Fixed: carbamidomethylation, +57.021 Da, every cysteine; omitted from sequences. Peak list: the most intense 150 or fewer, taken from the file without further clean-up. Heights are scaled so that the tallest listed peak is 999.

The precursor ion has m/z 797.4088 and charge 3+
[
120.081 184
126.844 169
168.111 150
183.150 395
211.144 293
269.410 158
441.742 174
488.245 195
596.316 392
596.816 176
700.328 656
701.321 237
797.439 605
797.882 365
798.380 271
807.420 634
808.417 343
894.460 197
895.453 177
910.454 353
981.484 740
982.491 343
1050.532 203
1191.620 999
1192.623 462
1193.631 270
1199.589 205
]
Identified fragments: 1191.620 y10, 981.484 y8, 700.328 b6, 807.420 y6, 1192.623 y10 iso1, 183.150 PL-CO internal, 596.316 y10^2+, 910.454 b8, 982.491 y8 iso1, 808.417 y6 iso1, 211.144 PL internal, 1193.631 y10 iso2, 1199.589 b11, 894.460 y7, 120.081 immonium F, 596.816 y10^2+ iso1
Likeliest peptide: ACLHAFPLTSTPLSSPVYCLR
Assignment confidence: probable, 90%
Mods: only the fixed ones
Calculated monoisotopic mass: 2389.1923 Da
Error: +5.1 ppm
Matched intensity: 71%
Source protein: F-box/WD repeat-containing protein 4 (FBXW4, P57775)
Measured neutral mass: 2389.205 Da
Stretches of unproven order: A1-F6, P7-L8, T9-T11, P12-L13, P16-R21

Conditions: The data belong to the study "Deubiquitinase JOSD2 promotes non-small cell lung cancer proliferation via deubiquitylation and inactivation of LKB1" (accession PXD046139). This sample is of Homo sapiens origin. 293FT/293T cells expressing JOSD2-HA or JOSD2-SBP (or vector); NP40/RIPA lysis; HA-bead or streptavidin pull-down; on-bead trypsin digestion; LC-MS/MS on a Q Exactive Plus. The sample: material: cell lysate affinity pull-down. Proteins were cut into peptides with trypsin. Precursors were fragmented using HCD; instrument: Q Exactive Plus.